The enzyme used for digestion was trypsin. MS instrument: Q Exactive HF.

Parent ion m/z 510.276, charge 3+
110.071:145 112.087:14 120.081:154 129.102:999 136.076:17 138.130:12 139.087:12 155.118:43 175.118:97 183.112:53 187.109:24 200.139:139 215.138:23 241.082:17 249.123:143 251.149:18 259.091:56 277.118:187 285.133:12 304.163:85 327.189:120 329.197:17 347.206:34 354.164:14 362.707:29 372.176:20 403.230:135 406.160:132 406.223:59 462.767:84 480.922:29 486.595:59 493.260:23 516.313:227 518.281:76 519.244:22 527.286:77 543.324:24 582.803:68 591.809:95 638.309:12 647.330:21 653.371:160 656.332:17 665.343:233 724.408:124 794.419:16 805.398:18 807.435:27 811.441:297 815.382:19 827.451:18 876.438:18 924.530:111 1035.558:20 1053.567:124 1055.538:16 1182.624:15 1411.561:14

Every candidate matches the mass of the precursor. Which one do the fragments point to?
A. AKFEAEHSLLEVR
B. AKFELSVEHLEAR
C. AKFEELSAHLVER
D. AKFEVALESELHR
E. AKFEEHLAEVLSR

C, i.e. AKFEELSAHLVER. Totals of matched b and y ions: 10 for A, 8 for B, 19 for C, 8 for D and 10 for E.

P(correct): 0.99
Assignments:
  175.12 y1
  304.16 y2
  403.23 y3
  516.31 y4
  653.37 y5
  327.19 y5++
  724.41 y6
  362.71 y6++
  811.44 y7
  406.22 y7++
  924.53 y8
  462.77 y8++
  1053.57 y9
  527.29 y9++
  591.81 y10++
  665.34 y11++
  486.60 y12+++
  200.14 b2
  347.21 b3
  876.44 b8
  794.42 y7-NH3
  1035.56 y9-H2O
  518.28 y9-H2O++
  582.80 y10-H2O++
  656.33 y11-H2O++
  183.11 b2-NH3
  329.20 b3-H2O
  241.08 internal EE-H2O
  249.12 internal FE-CO
  251.15 internal HL
  259.09 internal EE
  277.12 internal FE
  354.16 internal EEL-H2O
  372.18 internal EEL
  406.16 internal FEE
  519.24 internal FEEL
  110.07 imm H
  112.09 imm R-NH3
  120.08 imm F